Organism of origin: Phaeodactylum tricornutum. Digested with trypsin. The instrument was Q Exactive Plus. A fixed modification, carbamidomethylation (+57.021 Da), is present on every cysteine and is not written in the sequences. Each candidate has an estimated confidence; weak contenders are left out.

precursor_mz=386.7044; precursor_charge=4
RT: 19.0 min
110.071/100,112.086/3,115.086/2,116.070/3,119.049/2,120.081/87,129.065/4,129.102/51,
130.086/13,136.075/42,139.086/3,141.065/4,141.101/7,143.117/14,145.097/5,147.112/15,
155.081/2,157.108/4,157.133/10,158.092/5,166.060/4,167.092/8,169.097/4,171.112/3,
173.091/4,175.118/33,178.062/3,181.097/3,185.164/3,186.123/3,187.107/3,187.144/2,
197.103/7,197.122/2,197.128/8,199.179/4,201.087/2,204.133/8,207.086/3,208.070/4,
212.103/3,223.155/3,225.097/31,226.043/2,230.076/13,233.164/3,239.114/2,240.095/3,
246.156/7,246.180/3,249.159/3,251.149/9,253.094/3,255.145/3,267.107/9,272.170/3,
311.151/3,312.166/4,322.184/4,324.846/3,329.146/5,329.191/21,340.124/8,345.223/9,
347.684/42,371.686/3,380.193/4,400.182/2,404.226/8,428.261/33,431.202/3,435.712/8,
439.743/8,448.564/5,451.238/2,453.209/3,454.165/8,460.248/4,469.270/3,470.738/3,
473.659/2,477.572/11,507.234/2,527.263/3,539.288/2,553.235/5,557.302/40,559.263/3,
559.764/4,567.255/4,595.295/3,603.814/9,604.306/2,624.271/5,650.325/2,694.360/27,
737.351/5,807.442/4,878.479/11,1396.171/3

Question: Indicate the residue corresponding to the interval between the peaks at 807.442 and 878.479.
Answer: Measured gap 71.037 versus residue mass 71.037: a match to alanine (A).

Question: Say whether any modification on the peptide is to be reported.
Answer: None.

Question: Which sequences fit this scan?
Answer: ISHDNVALHEVGPR (prob. 99%)

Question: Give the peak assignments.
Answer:
- 175.118: y1
- 272.170: y2
- 329.191: y3
- 428.261: y4
- 557.302: y5
- 694.360: y6
- 347.684: y6++
- 807.442: y7
- 404.226: y7++
- 878.479: y8
- 439.743: y8++
- 603.814: y11++
- 448.564: y12+++
- 477.572: y13+++
- 453.209: b4
- 567.255: b5
- 737.351: b7
- 157.108: y1-H2O
- 158.092: y1-NH3
- 255.145: y2-NH3
- 312.166: y3-NH3
- 539.288: y5-H2O
- 595.295: y11-NH3++
- 143.117: VA-CO internal
- 155.081: GP internal
- 171.112: VA internal
- 197.103: SH-CO internal
- 207.086: SH-H2O internal
- 223.155: LH-CO internal
- 225.097: SH internal
- 230.076: DN internal
- 239.114: HE-CO internal
- 251.149: LH internal
- 253.094: HD internal
- 267.107: HE internal
- 322.184: ALH internal
- 329.146: DNV internal
- 340.124: SHD internal
- 380.193: LHE internal
- 400.182: DNVA internal
- 454.165: SHDN internal
- 110.071: immonium H
- 112.086: immonium R-NH3

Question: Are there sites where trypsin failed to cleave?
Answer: None were missed.

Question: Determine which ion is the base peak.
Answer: What appears at m/z 110.071 is immonium H, namely the immonium ion of histidine.